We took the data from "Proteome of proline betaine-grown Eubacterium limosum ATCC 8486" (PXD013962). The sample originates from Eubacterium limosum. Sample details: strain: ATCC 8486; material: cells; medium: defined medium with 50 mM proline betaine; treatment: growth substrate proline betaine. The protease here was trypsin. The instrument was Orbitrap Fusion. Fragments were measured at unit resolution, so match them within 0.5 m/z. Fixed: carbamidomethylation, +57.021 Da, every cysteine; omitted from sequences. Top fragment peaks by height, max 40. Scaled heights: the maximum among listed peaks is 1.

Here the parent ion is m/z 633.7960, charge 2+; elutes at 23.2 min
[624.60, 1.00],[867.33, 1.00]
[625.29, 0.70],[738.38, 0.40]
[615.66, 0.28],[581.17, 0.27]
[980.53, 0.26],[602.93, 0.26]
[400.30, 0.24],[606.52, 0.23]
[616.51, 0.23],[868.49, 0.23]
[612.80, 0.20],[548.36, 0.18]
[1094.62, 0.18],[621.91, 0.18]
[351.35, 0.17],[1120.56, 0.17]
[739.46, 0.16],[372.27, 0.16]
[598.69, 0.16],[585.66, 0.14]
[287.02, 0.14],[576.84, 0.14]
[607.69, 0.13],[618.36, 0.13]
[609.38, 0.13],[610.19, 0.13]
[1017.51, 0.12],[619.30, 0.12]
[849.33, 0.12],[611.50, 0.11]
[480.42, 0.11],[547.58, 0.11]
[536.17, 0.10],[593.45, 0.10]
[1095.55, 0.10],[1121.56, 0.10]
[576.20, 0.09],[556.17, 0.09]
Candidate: ATNLEEEEGFK
Confidence in the match: high, 99%
Modifications: none
Precursor error: -0.1 ppm
Intensity explained: 50%
Protein match: Filamentous hemagglutinin (B2M23_11435, A0AAC9W3P8)
Location: 491-501
Organism: Eubacterium limosum
Neutral mass: 1265.577 Da
Order taken from the database: A1-T2, G9-F10
Fragment ions: 351.35 = y3; 480.42 = y4; 609.38 = y5; 738.38 = y6; 867.33 = y7; 980.53 = y8; 1094.62 = y9; 400.30 = b4; 1120.56 = b10; 372.27 = a4; 624.60 = prec-18^2; 739.46 = y6 13C; 868.49 = y7 13C; 1095.55 = y9 13C; 1121.56 = b10 13C